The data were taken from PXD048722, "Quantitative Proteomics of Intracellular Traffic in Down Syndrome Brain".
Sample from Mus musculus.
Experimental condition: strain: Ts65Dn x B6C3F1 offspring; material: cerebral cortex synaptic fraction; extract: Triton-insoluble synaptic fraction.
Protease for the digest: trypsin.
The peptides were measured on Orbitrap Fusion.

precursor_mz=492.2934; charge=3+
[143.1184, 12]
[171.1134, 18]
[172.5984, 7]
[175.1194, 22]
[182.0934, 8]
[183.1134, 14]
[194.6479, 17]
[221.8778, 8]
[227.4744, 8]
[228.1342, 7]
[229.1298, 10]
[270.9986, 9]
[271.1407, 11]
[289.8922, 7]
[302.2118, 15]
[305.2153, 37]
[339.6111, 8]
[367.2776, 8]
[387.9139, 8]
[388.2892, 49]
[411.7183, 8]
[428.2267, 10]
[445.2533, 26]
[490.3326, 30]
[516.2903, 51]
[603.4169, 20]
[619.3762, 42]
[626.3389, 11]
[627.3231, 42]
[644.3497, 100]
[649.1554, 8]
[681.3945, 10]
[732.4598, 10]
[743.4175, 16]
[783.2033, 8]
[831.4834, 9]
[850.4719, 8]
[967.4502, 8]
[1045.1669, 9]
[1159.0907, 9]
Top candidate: LGK[TMTpro]EVQAAQAR, 0.99
Modified residues: a TMTpro tag on K3 | Chemical formula: C57[13C]7H112N18[15N]2O19 | Monoisotopic mass: 1473.8588 Da | Error: -0.3 ppm | Matched intensity: 68% | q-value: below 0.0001 | Species: Mus musculus
Peaks accounted for:
- a2, 143.12
- b2, 171.11
- y1, 175.12
- internal VQ, 228.13
- y2-NH3, 229.13
- internal QAA, 271.14
- b3^2, 302.21
- intact tag, 305.22
- y4-NH3, 428.23
- y4, 445.25
- internal GK[TMTpro], 490.33
- y5, 516.29
- b3, 603.42
- internal GK[TMTpro]E, 619.38
- y6-NH3, 627.32
- y6, 644.35
- y10^2, 681.39
- b4, 732.46
- y7, 743.42